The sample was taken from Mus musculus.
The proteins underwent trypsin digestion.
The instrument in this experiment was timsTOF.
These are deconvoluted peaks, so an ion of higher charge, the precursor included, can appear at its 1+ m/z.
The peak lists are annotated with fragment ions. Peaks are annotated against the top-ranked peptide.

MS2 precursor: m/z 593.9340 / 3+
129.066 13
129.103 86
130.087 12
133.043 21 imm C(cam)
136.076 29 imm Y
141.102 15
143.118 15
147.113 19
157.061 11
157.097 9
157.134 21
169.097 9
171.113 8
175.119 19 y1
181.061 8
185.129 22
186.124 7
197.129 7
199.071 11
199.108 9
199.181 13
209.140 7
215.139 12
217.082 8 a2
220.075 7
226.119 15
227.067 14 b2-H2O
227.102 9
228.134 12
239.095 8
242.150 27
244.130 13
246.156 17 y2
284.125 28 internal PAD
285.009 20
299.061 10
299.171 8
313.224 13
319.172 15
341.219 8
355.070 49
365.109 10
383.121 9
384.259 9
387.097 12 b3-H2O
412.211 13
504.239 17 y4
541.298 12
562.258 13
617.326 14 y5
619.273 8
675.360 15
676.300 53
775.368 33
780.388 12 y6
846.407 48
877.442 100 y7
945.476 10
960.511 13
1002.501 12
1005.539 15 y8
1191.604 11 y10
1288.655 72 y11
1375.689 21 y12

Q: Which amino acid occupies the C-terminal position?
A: Residue: arginine (R).

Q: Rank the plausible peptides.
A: EDC(cam)SPADKPYIEEAR, confident

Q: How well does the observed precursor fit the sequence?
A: +1.1 ppm, based on a calculated m/z of 593.9333.

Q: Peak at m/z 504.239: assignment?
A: That's y4 at m/z 504.239, in other words the last 4 residues (EEAR), charge 1+.

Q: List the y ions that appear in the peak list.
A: y1, y2, y4, y5, y6, y7, y8, y10, y11 and y12.

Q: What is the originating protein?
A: Carboxymethylenebutenolidase homolog (Cmbl, Q8R1G2), residues 220 to 234.